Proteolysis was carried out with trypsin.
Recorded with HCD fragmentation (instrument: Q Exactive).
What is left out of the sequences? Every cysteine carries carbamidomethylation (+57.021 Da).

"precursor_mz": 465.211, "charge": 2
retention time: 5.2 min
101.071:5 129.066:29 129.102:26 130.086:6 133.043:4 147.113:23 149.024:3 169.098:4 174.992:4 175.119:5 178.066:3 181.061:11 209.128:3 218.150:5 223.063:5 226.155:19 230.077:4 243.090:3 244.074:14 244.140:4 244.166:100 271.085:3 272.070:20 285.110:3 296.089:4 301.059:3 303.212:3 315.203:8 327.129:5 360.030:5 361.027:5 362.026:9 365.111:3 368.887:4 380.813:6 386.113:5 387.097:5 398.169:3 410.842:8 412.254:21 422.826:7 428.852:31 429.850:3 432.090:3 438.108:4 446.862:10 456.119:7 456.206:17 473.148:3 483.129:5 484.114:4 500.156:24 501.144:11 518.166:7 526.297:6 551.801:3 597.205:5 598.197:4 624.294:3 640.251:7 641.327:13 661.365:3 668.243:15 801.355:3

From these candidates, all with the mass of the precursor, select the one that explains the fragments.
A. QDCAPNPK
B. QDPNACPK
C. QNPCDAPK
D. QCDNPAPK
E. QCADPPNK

Answer: D
Per candidate, the matched b and y ions number 4 for A, 3 for B, 4 for C, 8 for D and 3 for E.

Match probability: 99%
Assignments: 147.113 is y1; 244.166 is y2; 315.203 is y3; 412.254 is y4; 526.297 is y5; 641.327 is y6; 801.355 is y7; 518.166 is b4; 129.102 is y1-H2O; 130.086 is y1-NH3; 226.155 is y2-H2O; 624.294 is y6-NH3; 271.085 is b2-H2O; 272.070 is b2-NH3; 386.113 is b3-H2O; 387.097 is b3-NH3; 500.156 is b4-H2O; 501.144 is b4-NH3; 597.205 is b5-H2O; 598.197 is b5-NH3; 668.243 is b6-H2O; 101.071 is a1; 456.206 is precursor-H2O^2; 169.098 is internal-PA; 230.077 is internal-DN; 327.129 is internal-DNP; 398.169 is internal-DNPA; 133.043 is imm(C(cam))